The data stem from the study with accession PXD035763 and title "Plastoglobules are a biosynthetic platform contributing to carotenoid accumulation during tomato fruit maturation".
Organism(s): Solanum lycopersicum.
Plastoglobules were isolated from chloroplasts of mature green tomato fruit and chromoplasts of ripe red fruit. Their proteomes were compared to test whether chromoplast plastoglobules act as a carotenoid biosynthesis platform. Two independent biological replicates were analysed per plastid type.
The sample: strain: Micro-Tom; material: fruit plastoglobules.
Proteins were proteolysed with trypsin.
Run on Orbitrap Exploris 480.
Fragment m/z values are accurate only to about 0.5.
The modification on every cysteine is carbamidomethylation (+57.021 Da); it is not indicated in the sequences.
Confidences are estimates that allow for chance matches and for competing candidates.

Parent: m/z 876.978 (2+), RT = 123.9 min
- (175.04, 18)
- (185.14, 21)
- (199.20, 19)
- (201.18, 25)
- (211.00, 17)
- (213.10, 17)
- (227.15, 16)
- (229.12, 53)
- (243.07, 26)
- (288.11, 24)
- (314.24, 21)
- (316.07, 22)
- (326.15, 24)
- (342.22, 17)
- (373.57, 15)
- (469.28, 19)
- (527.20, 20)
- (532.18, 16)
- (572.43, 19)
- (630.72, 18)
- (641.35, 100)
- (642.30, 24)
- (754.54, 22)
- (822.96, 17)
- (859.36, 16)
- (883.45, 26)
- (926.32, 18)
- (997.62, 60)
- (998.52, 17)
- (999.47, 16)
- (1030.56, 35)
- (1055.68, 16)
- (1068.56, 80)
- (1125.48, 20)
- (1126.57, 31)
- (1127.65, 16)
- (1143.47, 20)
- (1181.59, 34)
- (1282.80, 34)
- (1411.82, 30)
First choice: DLLETLANELPQGAIR (prob. 99%)
Molecular formula: C76H129N21O26
Theoretical neutral mass: 1751.9418 Da
Peak annotations: 175.04 y1; 201.18 a2; 211.00 b2-18; 229.12 b2; 288.11 y2; 314.24 a3; 342.22 b3; 527.20 y5-17; 572.43 b5; 641.35 y6; 642.30 y6+i; 754.54 y7; 883.45 y8; 997.62 y9; 998.52 y9+i; 1068.56 y10; 1181.59 y11; 1282.80 y12; 1411.82 y13